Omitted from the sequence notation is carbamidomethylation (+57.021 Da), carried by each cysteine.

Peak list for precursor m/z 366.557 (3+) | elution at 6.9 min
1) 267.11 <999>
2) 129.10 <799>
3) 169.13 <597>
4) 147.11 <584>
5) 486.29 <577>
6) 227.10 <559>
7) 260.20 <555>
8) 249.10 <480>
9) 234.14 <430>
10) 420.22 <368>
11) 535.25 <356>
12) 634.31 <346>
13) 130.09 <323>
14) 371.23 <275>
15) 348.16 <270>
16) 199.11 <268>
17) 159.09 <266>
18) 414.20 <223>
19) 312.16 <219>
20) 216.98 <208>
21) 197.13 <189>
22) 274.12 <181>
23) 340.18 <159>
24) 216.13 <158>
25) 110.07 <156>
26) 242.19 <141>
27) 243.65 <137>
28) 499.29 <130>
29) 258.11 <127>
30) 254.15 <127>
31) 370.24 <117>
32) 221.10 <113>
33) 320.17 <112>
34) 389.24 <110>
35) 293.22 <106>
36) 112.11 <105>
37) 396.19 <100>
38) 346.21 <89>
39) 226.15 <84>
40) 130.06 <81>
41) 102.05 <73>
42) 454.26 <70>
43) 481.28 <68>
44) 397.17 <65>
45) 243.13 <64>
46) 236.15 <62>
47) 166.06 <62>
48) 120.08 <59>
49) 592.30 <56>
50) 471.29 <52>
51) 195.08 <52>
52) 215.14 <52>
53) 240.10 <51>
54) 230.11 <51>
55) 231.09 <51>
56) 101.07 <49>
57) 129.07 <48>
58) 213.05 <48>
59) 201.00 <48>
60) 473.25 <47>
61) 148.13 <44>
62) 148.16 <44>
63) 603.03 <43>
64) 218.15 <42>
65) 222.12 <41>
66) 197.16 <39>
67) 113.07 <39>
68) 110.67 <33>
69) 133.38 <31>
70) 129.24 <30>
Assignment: LKQELPELK - secure, 99%
Modifications: none
Calculated mass: 1096.6492 Da
Cleavages seen: 7 of 8
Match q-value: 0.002
Neutral mass: 1096.649 Da
Stretches of unproven order: L1-K2
Annotation:
101.07	Q immonium
102.05	E immonium
129.10	y1-18
130.09	y1-17
147.11	y1
242.19	b2
243.65	y4^2
260.20	y2
340.18	internal ELP
346.21	b6-18^2
370.24	b3
371.23	y3-18
389.24	y3
471.29	a4
481.28	b4-18
486.29	y4
499.29	b4

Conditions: Proteolysis: trypsin. These spectra were measured on Orbitrap Fusion Lumos.